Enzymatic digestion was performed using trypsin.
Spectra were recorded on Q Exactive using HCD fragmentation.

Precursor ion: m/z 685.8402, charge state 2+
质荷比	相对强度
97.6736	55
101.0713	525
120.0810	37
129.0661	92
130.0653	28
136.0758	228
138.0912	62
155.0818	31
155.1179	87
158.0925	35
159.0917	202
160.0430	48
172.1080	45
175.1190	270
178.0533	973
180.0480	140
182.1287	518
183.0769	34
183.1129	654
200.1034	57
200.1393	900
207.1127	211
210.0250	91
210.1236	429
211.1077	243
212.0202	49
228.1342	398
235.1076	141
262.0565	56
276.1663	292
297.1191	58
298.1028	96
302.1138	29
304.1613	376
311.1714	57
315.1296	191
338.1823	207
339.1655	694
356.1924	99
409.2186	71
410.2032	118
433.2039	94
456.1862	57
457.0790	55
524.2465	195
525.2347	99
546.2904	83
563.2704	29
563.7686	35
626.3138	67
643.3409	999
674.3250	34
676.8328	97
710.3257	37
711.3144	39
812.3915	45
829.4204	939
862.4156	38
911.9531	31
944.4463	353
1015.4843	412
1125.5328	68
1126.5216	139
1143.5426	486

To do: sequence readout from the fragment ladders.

The neutral mass is 1369.666 Da for the 2+ precursor at m/z 685.8402.

y ions: C-terminus first, starting mass water plus a proton (19.018):
y1 175.1190: +156.1012 = R
y2 304.1613: +129.0423 = E
y3 433.2039: +129.0426 = E
y4 546.2904: +113.0865 = L/I
y5 643.3409: +97.0505 = P
y6 829.4204: +186.0795 = W
y7 944.4463: +115.0259 = D
y8 1015.4843: +71.0380 = A
y9 1143.5426: +128.0583 = Q
From the last y ion to the intact peptide (MH+): 227.13 = a gap (could be A + R, or L/I + N, or Q + V, in either order)

Reading the b ions from the N-terminus, with a proton (1.007) as the start:
b2 228.1342: +227.1269 = a gap (could be A + R, or L/I + N, or Q + V, in either order)
b3 356.1924: +128.0582 = Q

Result: [gap 227.1269]QADWPLEER, incomplete where a mass is shown. L is written for L/I.

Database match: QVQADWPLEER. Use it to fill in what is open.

QV accounts for the 227.1269 gap (calc. 227.127).
Peptide mass: 1369.663 Da (calculated).

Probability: 0.99
Interpreted peaks: y5 643.3409, y6 829.4204, a2 200.1393, b3-NH3 339.1655, a1 101.0713, y9 1143.5426, b2-H2O 210.1236, y8 1015.4843, b2 228.1342, y2 304.1613, y7 944.4463, y1 175.1190, b2-NH3 211.1077, b3-H2O 338.1823, immonium W 159.0917, b5-H2O 524.2465, internal QAD 315.1296, y9-NH3 1126.5216, b4-NH3 410.2032, b3 356.1924, b5-NH3 525.2347, p-H2O^2 676.8328, y3 433.2039, y4 546.2904, b4-H2O 409.2186, y9-H2O 1125.5328, y5-NH3 626.3138, internal QA 200.1034, y6-NH3 812.3915, internal QA-CO 172.1080, b6-NH3 711.3144, b6-H2O 710.3257, y1-NH3 158.0925, y9-H2O^2 iso1 563.7686, y9-H2O^2 563.2704, internal DW 302.1138